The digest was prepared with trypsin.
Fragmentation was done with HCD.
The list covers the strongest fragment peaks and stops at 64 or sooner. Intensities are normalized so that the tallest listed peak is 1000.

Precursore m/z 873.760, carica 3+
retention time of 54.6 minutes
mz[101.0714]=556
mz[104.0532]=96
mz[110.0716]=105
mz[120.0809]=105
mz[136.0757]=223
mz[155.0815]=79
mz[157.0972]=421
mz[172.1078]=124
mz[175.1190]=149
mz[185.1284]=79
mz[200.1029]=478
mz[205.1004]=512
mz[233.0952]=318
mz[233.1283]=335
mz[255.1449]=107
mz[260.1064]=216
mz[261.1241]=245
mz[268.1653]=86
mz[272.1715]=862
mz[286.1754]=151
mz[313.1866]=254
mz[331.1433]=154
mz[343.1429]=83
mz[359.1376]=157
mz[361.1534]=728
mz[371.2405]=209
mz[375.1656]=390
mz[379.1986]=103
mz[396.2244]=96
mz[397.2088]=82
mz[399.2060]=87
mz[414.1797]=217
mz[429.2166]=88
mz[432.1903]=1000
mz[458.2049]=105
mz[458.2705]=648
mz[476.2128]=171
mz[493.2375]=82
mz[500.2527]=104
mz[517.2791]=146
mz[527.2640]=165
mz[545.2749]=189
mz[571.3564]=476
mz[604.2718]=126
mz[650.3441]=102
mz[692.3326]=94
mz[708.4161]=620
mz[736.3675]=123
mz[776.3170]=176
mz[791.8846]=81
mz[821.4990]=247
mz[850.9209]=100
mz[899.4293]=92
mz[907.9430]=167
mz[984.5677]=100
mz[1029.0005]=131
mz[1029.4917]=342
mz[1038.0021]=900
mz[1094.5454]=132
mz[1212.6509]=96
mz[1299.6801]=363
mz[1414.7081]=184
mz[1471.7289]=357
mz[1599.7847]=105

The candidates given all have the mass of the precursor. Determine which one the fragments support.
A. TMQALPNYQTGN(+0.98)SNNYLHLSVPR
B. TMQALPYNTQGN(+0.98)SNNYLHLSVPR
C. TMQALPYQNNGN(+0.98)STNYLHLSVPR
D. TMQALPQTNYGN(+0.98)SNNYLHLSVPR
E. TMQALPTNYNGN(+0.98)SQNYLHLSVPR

B
b and y ions matched in the spectrum: 21 for A, 23 for B, 15 for C, 20 for D and 15 for E.

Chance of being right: 99%
Peak labels:
mz,ion
175.1190,y1+ +R
272.1715,y2+ +P
371.2405,y3+ +V
458.2705,y4+ +S
571.3564,y5+ +L
708.4161,y6+ +H
821.4990,y7+ +L
984.5677,y8+ +Y
1212.6509,y10+ +NN
1299.6801,y11+ +S
650.3441,y11++
1414.7081,y12+ +N(+0.98)
1471.7289,y13+ +G
736.3675,y13++
1599.7847,y14+ +Q
850.9209,y15++ +T
907.9430,y16++ +N
1038.0021,y18++ +PY
1094.5454,y19++ +L
233.0952,b2+ +TM
361.1534,b3+ +Q
432.1903,b4+ +A
545.2749,b5+ +L
255.1449,y2-NH3+
791.8846,y14-NH3++
899.4293,y16-NH3++
1029.0005,y18-H2O++
1029.4917,y18-NH3++
343.1429,b3-H2O+
414.1797,b4-H2O+
527.2640,b5-H2O+
205.1004,a2+
517.2791,a5+
172.1078,int. QA-CO
185.1284,int. AL
200.1029,int. QA
233.1283,int. PY-CO
260.1064,int. MQ
261.1241,int. PY
313.1866,int. QAL
331.1433,int. MQA
375.1656,int. PYN
476.2128,int. PYNT
604.2718,int. PYNTQ
101.0714,imm Q
104.0532,imm M
110.0716,imm H
136.0757,imm Y